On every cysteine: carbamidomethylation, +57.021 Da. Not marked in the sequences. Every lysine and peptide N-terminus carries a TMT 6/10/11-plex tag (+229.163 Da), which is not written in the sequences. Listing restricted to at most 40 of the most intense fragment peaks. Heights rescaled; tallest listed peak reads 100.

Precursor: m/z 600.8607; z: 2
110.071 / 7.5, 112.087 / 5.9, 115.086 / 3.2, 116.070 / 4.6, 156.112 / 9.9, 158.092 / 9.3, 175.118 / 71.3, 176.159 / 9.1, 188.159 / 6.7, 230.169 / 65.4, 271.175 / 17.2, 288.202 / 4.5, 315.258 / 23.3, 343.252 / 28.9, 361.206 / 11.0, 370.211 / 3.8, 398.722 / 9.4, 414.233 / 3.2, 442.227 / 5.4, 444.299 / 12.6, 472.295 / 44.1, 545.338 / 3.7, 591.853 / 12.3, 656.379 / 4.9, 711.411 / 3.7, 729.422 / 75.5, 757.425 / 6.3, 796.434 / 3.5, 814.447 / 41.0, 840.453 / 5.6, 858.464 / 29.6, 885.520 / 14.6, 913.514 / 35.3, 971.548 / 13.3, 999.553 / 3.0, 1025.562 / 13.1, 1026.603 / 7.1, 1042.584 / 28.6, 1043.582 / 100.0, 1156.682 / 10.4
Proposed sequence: IEPSTGVIR - confident
PTMs: only the fixed ones; Elemental formula: C50[13C]4H94N13[15N]O16; Precursor mass error: -0.7 ppm; Share of listed intensity explained: 68%; Bonds covered: 7 of 8; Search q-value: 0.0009; Precursor neutral mass: 1199.707 Da
Peaks accounted for: immonium R-NH3 = 112.087; y1-NH3 = 158.092; y1 = 175.118; intact tag = 230.169; y2-NH3 = 271.175; y2 = 288.202; a1 = 315.258; b1 = 343.252; PSTGV internal = 442.227; b2 = 472.295; y5 = 545.338; parent-H2O(2+) = 591.853; b4 = 656.379; y7-H2O = 711.411; y7 = 729.422; b5 = 757.425; b6-H2O = 796.434; b6 = 814.447; y8-H2O = 840.453; y8 = 858.464; a7 = 885.520; b7 = 913.514; b8 = 1026.603

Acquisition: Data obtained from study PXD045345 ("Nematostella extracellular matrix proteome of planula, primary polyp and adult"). Sample: Nematostella vectensis. Recorded for this sample: material: decellularized mesoglea (extracellular matrix). The sample was digested using trypsin. These spectra were measured on Q Exactive.